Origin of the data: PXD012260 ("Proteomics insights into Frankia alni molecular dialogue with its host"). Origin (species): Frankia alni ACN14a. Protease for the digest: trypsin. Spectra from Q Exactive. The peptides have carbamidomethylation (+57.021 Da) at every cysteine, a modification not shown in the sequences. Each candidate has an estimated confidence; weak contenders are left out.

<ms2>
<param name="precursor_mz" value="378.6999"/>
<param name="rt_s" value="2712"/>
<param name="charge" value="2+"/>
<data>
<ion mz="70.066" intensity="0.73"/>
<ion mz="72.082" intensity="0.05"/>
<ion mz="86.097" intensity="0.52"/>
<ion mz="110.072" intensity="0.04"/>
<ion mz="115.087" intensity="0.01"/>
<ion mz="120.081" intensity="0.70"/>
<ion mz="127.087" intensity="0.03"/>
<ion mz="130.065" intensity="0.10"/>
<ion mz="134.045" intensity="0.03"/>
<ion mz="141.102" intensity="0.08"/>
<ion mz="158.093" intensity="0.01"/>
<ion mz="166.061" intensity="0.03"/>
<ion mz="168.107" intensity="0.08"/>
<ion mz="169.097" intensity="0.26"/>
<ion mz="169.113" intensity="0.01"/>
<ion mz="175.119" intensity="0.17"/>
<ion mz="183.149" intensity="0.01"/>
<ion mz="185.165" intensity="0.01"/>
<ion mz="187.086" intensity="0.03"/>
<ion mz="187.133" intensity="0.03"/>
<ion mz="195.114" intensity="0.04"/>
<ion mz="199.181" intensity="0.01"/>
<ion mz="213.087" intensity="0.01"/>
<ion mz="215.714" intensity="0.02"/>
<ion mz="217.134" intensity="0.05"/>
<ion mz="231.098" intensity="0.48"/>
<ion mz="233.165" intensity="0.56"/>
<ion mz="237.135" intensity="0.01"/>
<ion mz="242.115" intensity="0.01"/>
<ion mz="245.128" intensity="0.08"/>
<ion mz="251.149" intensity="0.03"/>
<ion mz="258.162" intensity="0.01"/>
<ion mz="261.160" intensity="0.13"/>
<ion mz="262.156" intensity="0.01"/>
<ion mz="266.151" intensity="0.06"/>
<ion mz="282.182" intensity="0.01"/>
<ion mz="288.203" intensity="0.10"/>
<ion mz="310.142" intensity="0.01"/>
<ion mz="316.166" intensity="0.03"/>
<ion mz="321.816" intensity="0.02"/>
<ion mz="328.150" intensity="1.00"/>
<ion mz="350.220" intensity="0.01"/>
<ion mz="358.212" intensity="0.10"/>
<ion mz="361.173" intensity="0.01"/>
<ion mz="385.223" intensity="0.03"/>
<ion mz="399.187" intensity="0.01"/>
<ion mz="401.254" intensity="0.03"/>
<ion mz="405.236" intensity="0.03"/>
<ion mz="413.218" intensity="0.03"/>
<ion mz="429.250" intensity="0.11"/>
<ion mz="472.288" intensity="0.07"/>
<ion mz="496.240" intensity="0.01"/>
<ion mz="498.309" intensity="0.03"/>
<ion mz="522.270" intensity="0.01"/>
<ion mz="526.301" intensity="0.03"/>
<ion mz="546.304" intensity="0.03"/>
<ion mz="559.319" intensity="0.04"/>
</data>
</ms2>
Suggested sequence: FLPAPPD (prob. 99%)
Mods: none
Formula: C37H53N7O10
Precursor mass error: -0.2 ppm
Explained intensity: 80%
Cleavages seen: 5 of 6
Protein match: YCII-related domain-containing protein (FRAAL3734, Q0RJD5)
Position in protein: 90-96
Organism: Frankia alni
Order not shown by the fragments: F1-L2
Labelled peaks: 134.05 y1; 231.10 y2; 328.15 y3; 399.19 y4; 496.24 y5; 261.16 b2; 358.21 b3; 429.25 b4; 526.30 b5; 213.09 y2-18; 310.14 y3-18; 233.17 a2; 401.25 a4; 498.31 a5; 141.10 int(PA-28); 169.10 int(PA); 195.11 int(PP); 266.15 int(PAP); 282.18 int(LPA); 70.07 immonium P; 86.10 immonium L/I; 120.08 immonium F